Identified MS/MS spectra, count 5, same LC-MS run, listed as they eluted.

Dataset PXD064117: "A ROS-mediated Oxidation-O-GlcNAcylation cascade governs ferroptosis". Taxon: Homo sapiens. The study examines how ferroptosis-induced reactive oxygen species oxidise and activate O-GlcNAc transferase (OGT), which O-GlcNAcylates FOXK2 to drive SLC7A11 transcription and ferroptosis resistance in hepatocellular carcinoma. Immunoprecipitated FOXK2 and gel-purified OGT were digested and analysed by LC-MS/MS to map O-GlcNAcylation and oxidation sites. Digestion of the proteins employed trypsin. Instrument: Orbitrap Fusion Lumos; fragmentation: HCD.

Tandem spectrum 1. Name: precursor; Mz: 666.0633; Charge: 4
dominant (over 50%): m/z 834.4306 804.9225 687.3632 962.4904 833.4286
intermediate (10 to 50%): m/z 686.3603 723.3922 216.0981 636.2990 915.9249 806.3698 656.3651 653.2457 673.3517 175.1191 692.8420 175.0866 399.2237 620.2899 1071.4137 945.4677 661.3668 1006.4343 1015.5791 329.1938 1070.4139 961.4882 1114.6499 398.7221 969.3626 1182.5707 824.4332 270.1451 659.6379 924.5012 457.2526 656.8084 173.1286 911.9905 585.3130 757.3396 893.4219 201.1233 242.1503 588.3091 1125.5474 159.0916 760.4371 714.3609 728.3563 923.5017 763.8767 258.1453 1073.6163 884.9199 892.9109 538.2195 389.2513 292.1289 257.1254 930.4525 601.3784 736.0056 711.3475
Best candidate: REPSDAKTEEQIAAEEAWNETEK, fairly high, 90%
Precursor error: +1.5 ppm
Species: Homo sapiens
Interpreted peaks:
620.2899,y5
806.3698,y6
1006.4343,y8
636.2990,b11++
692.8420,b12++
728.3563,b13++
763.8767,b14++
892.9109,b16++
258.1453,y2-H2O
159.0916,imm(W)

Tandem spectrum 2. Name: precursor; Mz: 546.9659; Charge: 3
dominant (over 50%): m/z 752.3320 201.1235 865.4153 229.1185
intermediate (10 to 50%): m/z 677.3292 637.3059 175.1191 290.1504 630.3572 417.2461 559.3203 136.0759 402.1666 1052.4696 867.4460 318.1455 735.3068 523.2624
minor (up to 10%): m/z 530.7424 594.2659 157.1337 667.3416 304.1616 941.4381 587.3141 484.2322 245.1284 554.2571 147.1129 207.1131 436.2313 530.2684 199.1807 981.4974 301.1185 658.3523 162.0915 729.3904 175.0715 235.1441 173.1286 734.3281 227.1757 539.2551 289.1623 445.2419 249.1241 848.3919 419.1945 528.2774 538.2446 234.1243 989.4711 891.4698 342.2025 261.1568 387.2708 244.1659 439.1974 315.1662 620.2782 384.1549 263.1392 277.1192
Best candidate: LAGASPATVAAAAAAGSGPK, fairly high, 90%
Precursor error: +1.3 ppm
Species: Homo sapiens
Interpreted peaks:
147.1129,y1
244.1659,y2
445.2419,y5
587.3141,y7
658.3523,y8
729.3904,y9
436.2313,y11++
157.1337,a2

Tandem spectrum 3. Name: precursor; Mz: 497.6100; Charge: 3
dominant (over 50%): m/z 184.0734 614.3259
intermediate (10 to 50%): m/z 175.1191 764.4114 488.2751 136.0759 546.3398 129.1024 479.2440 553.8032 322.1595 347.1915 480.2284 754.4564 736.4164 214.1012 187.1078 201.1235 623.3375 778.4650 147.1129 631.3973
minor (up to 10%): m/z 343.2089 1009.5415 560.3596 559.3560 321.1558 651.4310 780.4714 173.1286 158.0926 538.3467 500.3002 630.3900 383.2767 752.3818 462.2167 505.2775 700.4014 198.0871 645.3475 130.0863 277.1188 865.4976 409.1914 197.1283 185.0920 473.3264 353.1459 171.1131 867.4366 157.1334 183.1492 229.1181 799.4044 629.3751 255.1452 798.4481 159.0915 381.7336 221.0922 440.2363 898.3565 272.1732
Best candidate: RLLYM[+15.9949]AIDGVAPR, high, 99%
Precursor error: +0.4 ppm
Species: Homo sapiens
Interpreted peaks:
175.1191,y1
272.1732,y2
343.2089,y3
614.3259,y6
798.4481,y8
383.2767,b3
546.3398,b4
347.1915,b5++
764.4114,b6
158.0926,y1-NH3
255.1452,y2-NH3
629.3751,b5-CH4SO
736.4164,a6
136.0759,imm(Y)

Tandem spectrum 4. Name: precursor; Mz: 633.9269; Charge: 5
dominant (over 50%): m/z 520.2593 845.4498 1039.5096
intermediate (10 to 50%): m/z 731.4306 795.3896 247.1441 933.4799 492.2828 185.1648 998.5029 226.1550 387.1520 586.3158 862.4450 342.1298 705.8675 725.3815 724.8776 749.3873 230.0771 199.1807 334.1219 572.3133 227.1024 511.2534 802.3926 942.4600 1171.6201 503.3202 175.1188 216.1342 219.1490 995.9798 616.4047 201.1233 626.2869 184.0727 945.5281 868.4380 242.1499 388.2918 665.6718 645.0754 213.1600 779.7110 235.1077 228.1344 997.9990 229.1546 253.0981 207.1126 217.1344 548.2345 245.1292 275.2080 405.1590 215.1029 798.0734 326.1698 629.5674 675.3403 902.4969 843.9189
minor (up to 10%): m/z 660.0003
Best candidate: M[+15.9949]SKPKWPPEDEISKPEVPEDVDLDLKK, fairly high, 90%
Precursor error: +0.9 ppm
Species: Homo sapiens
Interpreted peaks:
275.2080,y2
388.2918,y3
503.3202,y4
616.4047,y5
731.4306,y6
945.5281,y8
1171.6201,y10
586.3158,y10++
798.0734,y21+++
997.9990,b17++
665.6718,b17+++
998.5029,b17++ iso1

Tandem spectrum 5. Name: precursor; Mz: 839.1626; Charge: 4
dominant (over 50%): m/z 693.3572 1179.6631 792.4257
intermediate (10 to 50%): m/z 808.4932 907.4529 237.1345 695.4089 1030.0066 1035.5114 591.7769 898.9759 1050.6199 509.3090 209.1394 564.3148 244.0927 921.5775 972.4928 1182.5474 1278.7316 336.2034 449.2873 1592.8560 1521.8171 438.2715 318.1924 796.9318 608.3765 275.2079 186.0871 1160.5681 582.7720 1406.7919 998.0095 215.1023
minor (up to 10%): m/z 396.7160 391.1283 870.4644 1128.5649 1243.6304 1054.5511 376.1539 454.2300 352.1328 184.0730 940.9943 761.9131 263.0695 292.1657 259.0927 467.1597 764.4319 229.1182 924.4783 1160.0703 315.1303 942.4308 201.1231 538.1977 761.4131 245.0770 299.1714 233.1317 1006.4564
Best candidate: HVVLDEVDQM[+15.9949]LDM[+15.9949]GFADQVEEILSVAYKK, high, 99%
Precursor error: +0.2 ppm
Species: Homo sapiens
Interpreted peaks:
275.2079,y2
438.2715,y3
509.3090,y4
608.3765,y5
695.4089,y6
808.4932,y7
921.5775,y8
1050.6199,y9
1179.6631,y10
1278.7316,y11
1406.7919,y12
1521.8171,y13
761.4131,y13++
1592.8560,y14
796.9318,y14++
870.4644,y15++
898.9759,y16++
972.4928,y17++
1030.0066,y18++
1160.0703,y20++
237.1345,b2
336.2034,b3
449.2873,b4
564.3148,b5
693.3572,b6
792.4257,b7
396.7160,b7++
907.4529,b8
454.2300,b8++
1035.5114,b9
1182.5474,b10
591.7769,b10++
998.0095,y18-CH4SO++
318.1924,b3-H2O
582.7720,b10-H2O++
209.1394,a2
764.4319,a7
201.1231,internal LS
215.1023,internal VD
229.1182,internal LD
244.0927,internal DQ
245.0770,internal DE
259.0927,internal EE
263.0695,internal DM[+15.9949]
292.1657,internal YK
315.1303,internal ADQ
352.1328,internal M[+15.9949]GF
376.1539,internal M[+15.9949]LD
391.1283,internal DQM[+15.9949]
467.1597,internal DM[+15.9949]GF
761.9131,y13++ iso1
1160.5681,y20++ iso1